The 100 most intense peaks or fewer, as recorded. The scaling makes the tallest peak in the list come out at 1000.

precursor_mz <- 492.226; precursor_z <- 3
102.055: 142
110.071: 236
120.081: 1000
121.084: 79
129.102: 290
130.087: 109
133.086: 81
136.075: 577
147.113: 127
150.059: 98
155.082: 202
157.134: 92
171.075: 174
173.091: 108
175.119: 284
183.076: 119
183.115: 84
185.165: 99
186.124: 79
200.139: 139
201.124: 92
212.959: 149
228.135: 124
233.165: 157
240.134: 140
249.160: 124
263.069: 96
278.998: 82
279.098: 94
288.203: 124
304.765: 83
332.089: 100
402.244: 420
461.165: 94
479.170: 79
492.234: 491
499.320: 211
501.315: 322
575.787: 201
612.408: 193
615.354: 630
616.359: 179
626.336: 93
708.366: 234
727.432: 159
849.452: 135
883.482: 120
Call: EAYDM[+15.9949]SFNVNLR
Chance of being right: 99%
Molecular formula: C63H95N17O22S
Theoretical neutral mass: 1473.6558 Da
Bonds covered: 7 of 11
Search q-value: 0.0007
Measured neutral mass: 1473.656 Da
Ions assigned: 175.119: y1; 288.203: y2; 402.244: y3; 501.315: y4; 615.354: y5; 849.452: y7; 479.170: b4; 183.076: b2-H2O; 461.165: b4-H2O; 102.055: a1; 173.091: a2; 200.139: int NL-CO; 228.135: int NL; 263.069: int DM[+15.9949]; 279.098: int YD; 120.081: immonium F; 136.075: immonium Y; 121.084: immonium F M+1; 616.359: y5 M+1

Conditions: The sample derives from Bos taurus. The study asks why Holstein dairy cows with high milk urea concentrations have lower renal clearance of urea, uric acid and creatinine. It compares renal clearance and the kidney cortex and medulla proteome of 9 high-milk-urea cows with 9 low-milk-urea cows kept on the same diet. Experimental condition: strain: German Holstein; material: kidney cortex and medulla; medium: total mixed ration, 15% crude protein. Peptides were generated by digestion with trypsin. Measurements were performed with Q Exactive HF as the instrument.